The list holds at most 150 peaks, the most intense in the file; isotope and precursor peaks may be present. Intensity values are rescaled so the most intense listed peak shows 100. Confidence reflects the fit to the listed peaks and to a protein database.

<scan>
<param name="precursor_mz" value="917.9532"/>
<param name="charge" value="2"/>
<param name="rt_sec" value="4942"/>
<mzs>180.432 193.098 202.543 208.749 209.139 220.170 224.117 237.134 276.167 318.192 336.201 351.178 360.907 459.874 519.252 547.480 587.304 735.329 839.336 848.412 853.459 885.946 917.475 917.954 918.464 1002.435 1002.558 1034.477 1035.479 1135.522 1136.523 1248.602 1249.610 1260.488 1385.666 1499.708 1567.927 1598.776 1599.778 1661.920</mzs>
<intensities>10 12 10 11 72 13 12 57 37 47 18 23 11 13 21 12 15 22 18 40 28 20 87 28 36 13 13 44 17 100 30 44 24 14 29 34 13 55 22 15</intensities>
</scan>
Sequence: HVVNHLTGEISENETR
Assignment confidence: 99%
Modifications: none; Elemental formula: C76H123N25O28; Calculated mass: 1833.8969 Da; Backbone bonds with an ion: 10 of 15; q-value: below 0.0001; Source protein: Es1 family protein (CT1680, Q8KBV2); Protein's organism: Chlorobaculum tepidum; Precursor neutral mass: 1833.892 Da
Annotated peaks: 209.139 (a2), 237.134 (b2), 276.167 (y2), 318.192 (b3-H2O), 336.201 (b3), 351.178 (internal-VNH), 519.252 (y4), 587.304 (b5), 735.329 (y6), 848.412 (y7), 917.954 (p(2+)), 1034.477 (y9), 1035.479 (y9 13C), 1135.522 (y10), 1136.523 (y10 13C), 1248.602 (y11), 1249.610 (y11 13C), 1385.666 (y12), 1499.708 (y13), 1598.776 (y14), 1599.778 (y14 13C)

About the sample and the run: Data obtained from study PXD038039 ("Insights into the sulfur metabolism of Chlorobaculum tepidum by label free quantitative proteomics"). The sample was taken from Chlorobaculum tepidum TLS. Experimental condition: material: whole cell lysate; time: 20 hours post incubation. Cleaved with trypsin. Method used for fragmentation: HCD.